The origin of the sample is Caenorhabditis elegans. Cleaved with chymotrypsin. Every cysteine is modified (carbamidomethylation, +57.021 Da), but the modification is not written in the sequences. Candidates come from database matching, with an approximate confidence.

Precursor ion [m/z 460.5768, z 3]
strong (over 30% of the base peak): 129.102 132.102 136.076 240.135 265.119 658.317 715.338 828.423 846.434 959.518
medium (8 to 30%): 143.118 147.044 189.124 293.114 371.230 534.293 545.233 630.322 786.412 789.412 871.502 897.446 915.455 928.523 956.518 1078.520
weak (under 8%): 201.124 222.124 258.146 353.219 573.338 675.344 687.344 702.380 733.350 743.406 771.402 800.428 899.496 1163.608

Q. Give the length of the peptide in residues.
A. 12 amino acid residues.

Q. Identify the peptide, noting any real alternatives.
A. YEKIGSERDLGL
Certainty: 99%

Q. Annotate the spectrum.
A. 132.102 is y1, 136.076 is imm Y, 189.124 is y2, 240.135 is int EK-H2O, 258.146 is int EK, 265.119 is a2, 293.114 is b2, 353.219 is int EKI-H2O, 371.230 is int EKI, 534.293 is b4, 573.338 is y5, 702.380 is y6, 771.402 is y7-H2O, 789.412 is y7, 828.423 is y8-H2O, 846.434 is y8, 959.518 is y9, 1078.520 is b9

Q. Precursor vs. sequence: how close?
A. Compared with the calculated m/z (460.5770), the error amounts to -0.5 ppm.

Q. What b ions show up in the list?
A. b2, b4 and b9.

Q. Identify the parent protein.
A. Small ribosomal subunit protein uS15m (mrps-15, Q9NAP9), residues 61 to 72.